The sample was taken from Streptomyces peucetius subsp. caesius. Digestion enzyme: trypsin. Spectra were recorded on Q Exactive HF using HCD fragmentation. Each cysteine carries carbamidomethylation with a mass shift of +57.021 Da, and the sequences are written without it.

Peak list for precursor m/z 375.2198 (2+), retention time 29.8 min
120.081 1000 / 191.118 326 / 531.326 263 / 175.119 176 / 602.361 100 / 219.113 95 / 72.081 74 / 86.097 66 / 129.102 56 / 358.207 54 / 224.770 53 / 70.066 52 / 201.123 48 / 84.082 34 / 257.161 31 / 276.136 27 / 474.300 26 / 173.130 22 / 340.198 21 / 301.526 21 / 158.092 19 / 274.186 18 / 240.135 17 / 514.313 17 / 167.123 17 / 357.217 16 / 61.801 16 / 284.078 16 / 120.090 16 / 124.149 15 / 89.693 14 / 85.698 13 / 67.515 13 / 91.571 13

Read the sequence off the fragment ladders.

The precursor m/z of 375.2198 at charge 2+ translates to a neutral mass of 748.425 Da.

Starting from water plus a proton (19.018), the y series reads from the C-terminus:
y1 175.119: +156.101 = R
y2 274.186: +99.067 = V
y4 474.300: +200.114 = tentatively L/I + S, or T + V, order unknown
y5 531.326: +57.026 = G
y6 602.361: +71.035 = A
How far from the last y ion to MH+? 147.07 = F

b series, read from the N-terminus, starting from a proton (1.007):
b2 219.113: +218.106 = tentatively A + F, order unknown
b3 276.136: +57.023 = G

That gives FAG<200.114>VR; these steps do not settle the rest.

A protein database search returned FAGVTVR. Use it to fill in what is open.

Gap 200.114 -> VT (200.116)
Peptide mass: 748.423 Da (calculated).

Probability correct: 99%
What each peak is: 120.081 (imm F), 191.118 (a2), 531.326 (y5), 175.119 (y1), 602.361 (y6), 219.113 (b2), 72.081 (imm V), 358.207 (y3-NH3), 201.123 (int(VT)), 257.161 (y2-NH3), 276.136 (b3), 474.300 (y4), 173.130 (int(VT-CO)), 158.092 (y1-NH3), 274.186 (y2), 357.217 (y3-H2O)